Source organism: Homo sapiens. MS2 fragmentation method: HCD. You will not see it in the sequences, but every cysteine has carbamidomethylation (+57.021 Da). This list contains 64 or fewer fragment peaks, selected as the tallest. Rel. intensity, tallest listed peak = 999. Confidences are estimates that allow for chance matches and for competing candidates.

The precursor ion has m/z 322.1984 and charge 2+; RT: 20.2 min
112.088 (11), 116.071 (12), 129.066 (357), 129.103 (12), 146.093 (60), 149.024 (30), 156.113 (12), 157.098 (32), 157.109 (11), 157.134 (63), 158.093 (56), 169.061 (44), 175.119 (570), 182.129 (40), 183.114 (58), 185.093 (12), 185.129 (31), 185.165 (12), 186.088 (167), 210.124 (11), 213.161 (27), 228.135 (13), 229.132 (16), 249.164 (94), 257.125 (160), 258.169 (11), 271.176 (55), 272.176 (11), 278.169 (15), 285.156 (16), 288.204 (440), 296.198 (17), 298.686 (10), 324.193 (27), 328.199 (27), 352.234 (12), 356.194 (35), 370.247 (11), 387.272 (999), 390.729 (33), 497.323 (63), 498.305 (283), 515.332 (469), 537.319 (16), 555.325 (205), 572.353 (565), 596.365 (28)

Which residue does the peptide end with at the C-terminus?
It is arginine (R).

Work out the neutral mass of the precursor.
From (m/z − 1.00728) × 2 we get 642.382 Da.

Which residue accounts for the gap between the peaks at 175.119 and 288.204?
A gap of 113.085 fits leucine or isoleucine (L/I), residue mass 113.084.

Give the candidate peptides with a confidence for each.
{"AGQVIR": "probable, 95%"}

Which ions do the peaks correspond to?
112.088  Imm-R-NH3
129.066  b2
157.109  y1-H2O
158.093  y1-NH3
175.119  y1
185.165  int. VI-CO
186.088  int. GQ
213.161  int. VI
228.135  int. QV
229.132  a3
257.125  b3
258.169  y4²⁺
271.176  y2-NH3
278.169  y5-NH3²⁺
285.156  int. GQV
288.204  y2
328.199  a4
356.194  b4
370.247  y3-NH3
387.272  y3
497.323  y4-H2O
498.305  y4-NH3
515.332  y4
555.325  y5-NH3
572.353  y5

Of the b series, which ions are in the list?
b2, b3 and b4.